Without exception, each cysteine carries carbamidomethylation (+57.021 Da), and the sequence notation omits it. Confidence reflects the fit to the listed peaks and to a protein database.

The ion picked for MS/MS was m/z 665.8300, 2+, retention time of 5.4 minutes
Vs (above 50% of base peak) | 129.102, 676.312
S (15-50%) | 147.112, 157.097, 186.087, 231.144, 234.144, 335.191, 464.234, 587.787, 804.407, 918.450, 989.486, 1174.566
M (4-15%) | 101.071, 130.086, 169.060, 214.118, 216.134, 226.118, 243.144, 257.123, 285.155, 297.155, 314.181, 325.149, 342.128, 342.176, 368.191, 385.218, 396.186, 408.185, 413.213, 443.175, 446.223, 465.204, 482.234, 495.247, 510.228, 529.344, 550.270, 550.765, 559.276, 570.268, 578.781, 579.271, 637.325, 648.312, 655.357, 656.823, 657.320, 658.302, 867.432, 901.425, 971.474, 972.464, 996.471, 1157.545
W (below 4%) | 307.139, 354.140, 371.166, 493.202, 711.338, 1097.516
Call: GVGQANKPDETSK
Match probability: 0.99
Molecular formula: C54H91N17O22 | Calculated monoisotopic mass: 1329.6525 Da | Precursor mass error: -5.3 ppm | Bond coverage: 11 of 12 | Protein: Zinc finger protein 638 (ZNF638, Q14966) | Species: Homo sapiens | Neutral mass: 1329.645 Da
Assignments: 101.071 is imm. Q; 129.102 is a2; 130.086 is y1-NH3; 147.112 is y1; 157.097 is b2; 186.087 is internal-GQ; 214.118 is b3; 216.134 is y2-H2O; 234.144 is y2; 243.144 is internal-NK; 257.123 is internal-GQA; 285.155 is internal-VGQ; 314.181 is a4; 325.149 is b4-NH3; 335.191 is y3; 342.128 is internal-PDE; 342.176 is b4; 368.191 is b8-NH3++; 371.166 is internal-GQAN; 385.218 is a5; 396.186 is b5-NH3; 413.213 is b5; 443.175 is internal-PDET; 446.223 is y4-H2O; 464.234 is y4; 495.247 is y9++; 510.228 is b6-NH3; 550.270 is y10-H2O++; 550.765 is y10-NH3++; 559.276 is y10++; 578.781 is y11-H2O++; 587.787 is y11++; 637.325 is y12++; 655.357 is b7; 656.823 is prec-H2O++; 657.320 is prec-NH3++; 658.302 is y6-H2O; 676.312 is y6; 804.407 is y7; 867.432 is b9; 901.425 is y8-NH3; 918.450 is y8; 971.474 is y9-H2O; 972.464 is y9-NH3; 989.486 is y9; 996.471 is b10; 1097.516 is b11; 1157.545 is y11-NH3; 1174.566 is y11

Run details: The biological source of the sample is Homo sapiens. Sample conditions: strain: HEK293; material: cells; extract: total proteome; method: SILAC labelling; fraction: 06. The protease here was trypsin. Dissociation method: HCD.